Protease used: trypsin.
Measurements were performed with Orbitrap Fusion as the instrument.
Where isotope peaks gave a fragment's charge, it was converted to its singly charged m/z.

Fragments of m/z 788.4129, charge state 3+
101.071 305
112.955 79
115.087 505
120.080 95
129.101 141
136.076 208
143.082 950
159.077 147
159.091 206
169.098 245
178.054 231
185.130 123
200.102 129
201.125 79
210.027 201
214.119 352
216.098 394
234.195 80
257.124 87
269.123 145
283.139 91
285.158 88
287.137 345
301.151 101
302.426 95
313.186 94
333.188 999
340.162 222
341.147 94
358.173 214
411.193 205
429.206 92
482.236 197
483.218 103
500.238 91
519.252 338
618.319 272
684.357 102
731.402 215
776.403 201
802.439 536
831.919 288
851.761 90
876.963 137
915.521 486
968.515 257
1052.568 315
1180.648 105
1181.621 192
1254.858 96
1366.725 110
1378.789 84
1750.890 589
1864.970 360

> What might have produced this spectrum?
AAASQALAQGQWQHLALVADGTR
Est. probability: 99%
Other contenders: none found

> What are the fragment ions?
101.071 (immonium Q), 115.087 (a2), 143.082 (b2), 159.077 (int AS), 159.091 (immonium W), 200.102 (int QA), 214.119 (b3), 216.098 (y4-NH3²⁺), 257.124 (int AQG), 269.123 (int ASQ-H2O), 283.139 (b4-H2O), 287.137 (int ASQ), 301.151 (b4), 313.186 (int QAL), 333.188 (y3), 358.173 (int AASQ), 411.193 (b5-H2O), 429.206 (b5), 482.236 (b6-H2O), 483.218 (b6-NH3), 500.238 (b6), 519.252 (y5), 618.319 (y6), 684.357 (b8), 731.402 (y7), 776.403 (y14²⁺), 802.439 (y8), 831.919 (y15-NH3²⁺), 915.521 (y9), 1052.568 (y10), 1180.648 (y11), 1366.725 (y12), 1750.890 (y16)

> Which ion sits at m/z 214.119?
The annotation at m/z 214.119 is b3, which stands for the first 3 residues (AAA), charge 1+.

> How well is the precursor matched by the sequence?
The error is +1.1 ppm, given a calculated m/z of 788.4120.